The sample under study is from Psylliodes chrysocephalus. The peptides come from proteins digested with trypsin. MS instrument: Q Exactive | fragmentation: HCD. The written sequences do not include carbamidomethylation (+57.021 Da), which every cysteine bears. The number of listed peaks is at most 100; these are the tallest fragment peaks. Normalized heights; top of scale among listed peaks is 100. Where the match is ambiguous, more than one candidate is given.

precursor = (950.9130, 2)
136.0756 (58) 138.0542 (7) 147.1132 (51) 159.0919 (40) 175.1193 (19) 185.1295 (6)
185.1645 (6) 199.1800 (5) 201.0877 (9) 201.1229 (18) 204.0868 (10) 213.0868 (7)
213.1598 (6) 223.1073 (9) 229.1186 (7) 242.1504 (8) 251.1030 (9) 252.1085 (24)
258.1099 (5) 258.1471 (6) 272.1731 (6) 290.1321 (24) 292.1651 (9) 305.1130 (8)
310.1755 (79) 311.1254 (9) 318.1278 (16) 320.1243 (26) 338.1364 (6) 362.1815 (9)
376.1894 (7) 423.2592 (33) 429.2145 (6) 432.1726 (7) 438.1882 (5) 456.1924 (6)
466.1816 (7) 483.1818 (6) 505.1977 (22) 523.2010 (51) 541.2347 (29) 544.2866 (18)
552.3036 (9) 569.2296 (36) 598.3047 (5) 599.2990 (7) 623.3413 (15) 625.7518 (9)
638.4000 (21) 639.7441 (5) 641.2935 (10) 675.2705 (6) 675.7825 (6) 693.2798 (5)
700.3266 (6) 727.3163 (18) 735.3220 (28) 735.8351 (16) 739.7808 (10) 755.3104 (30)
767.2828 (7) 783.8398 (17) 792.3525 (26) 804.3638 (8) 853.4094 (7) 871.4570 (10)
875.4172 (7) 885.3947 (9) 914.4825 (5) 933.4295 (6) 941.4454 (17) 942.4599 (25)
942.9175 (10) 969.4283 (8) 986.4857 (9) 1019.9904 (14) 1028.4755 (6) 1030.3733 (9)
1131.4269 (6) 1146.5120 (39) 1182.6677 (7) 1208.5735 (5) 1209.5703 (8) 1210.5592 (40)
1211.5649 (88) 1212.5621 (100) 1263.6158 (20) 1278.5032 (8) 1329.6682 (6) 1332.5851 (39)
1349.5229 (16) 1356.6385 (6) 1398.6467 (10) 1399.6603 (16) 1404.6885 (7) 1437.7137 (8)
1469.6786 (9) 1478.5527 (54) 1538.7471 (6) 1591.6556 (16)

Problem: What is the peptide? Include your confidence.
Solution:
* MWNHWCDTFAEIYK | 99%

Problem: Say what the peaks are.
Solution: 136.0756 (imm Y); 147.1132 (y1); 159.0919 (imm W); 201.0877 (internal AE); 252.1085 (internal NH); 290.1321 (a2); 292.1651 (y2-H2O); 310.1755 (y2); 318.1278 (b2); 423.2592 (y3); 432.1726 (b3); 438.1882 (internal WNH); 541.2347 (a4); 552.3036 (y4); 569.2296 (b4); 623.3413 (y5); 639.7441 (b9²⁺); 675.2705 (b10²⁺); 727.3163 (a5); 735.3220 (y11²⁺); 739.7808 (b11²⁺); 755.3104 (b5); 783.8398 (y12-NH3²⁺); 792.3525 (y12²⁺); 871.4570 (y7); 885.3947 (y13²⁺); 986.4857 (y8); 1030.3733 (b7); 1131.4269 (b8); 1146.5120 (y9); 1278.5032 (b9); 1332.5851 (y10); 1349.5229 (b10); 1469.6786 (y11); 1478.5527 (b11); 1591.6556 (b12)

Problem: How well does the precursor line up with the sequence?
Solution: The expected m/z is 950.9109, making the error +2.2 ppm.

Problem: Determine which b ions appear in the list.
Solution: b2, b3, b4, b5, b7, b8, b9, b10, b11 and b12.

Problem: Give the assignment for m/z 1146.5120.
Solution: The ion y9 gives the peak at m/z 1146.5120; it corresponds to the last 9 residues (CDTFAEIYK), charge 1+.